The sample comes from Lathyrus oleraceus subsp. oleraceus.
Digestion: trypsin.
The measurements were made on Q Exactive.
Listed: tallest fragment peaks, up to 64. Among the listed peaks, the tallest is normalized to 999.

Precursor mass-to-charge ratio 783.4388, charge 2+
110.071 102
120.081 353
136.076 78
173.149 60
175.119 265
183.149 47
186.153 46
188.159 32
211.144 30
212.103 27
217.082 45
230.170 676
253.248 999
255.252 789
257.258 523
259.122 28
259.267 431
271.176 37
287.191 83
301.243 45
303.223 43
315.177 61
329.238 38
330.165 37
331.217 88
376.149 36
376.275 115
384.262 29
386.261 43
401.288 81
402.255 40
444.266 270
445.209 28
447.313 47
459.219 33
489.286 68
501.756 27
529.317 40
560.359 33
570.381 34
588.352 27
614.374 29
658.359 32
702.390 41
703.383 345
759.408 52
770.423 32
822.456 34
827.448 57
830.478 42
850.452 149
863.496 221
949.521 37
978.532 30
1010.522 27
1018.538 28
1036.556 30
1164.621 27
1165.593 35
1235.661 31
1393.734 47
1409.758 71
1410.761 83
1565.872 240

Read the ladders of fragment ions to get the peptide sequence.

The precursor's neutral mass is 1564.863 Da, given m/z 783.4388 and charge 2+.

Start at 19.018 (water plus a proton) and follow the y series from the C-terminus:
y1 175.119: +156.101 = R
y3 401.288: +226.169 = tentatively L/I + L/I
y ion 863.496: +462.208 = a stretch that the mass alone does not identify
y ion 978.532: +115.036 = D
y ion 1164.621: +186.089 = a gap (could be W, or S + V, in either order)
y ion 1235.661: +71.040 = A
Delta mass, final y ion to intact peptide (MH+): 330.21 = T with the terminal +229.16

b ions read from the N-terminal end; the starting point is a proton (1.007):
b1 331.217: +330.210 = T with the terminal +229.16
b2 402.255: +71.038 = A
b3 489.286: +87.031 = S
b4 588.352: +99.066 = V
b5 703.383: +115.031 = D
b6 850.452: +147.069 = F
b7 949.521: +99.069 = V
b8 1036.556: +87.035 = S
b9 1165.593: +129.037 = E
MH+ less water exceeds the last b ion by 382.27, corresponding to a stretch that the mass alone does not identify

Reading, N- to C-terminus: (+229.16)-TASVDFVSE[226.169]R (unresolved stretches are given as masses).

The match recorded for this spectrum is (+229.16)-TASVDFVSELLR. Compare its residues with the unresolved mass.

LL weighs 226.168, for the gap of 226.169.
The peptide's calculated mass is 1564.866 Da.

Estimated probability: 99%
Annotated peaks: 175.119 (y1), 401.288 (y3), 863.496 (y7), 978.532 (y8), 1164.621 (y10), 1235.661 (y11), 331.217 (b1), 402.255 (b2), 489.286 (b3), 588.352 (b4), 703.383 (b5), 850.452 (b6), 949.521 (b7), 1036.556 (b8), 1165.593 (b9), 271.176 (y2-NH3), 384.262 (y3-NH3), 1018.538 (b8-H2O), 303.223 (a1), 560.359 (a4), 822.456 (a6), 1565.872 (precursor), 330.165 (internal-SEL), 120.081 (imm. F), 230.170 (whole tag)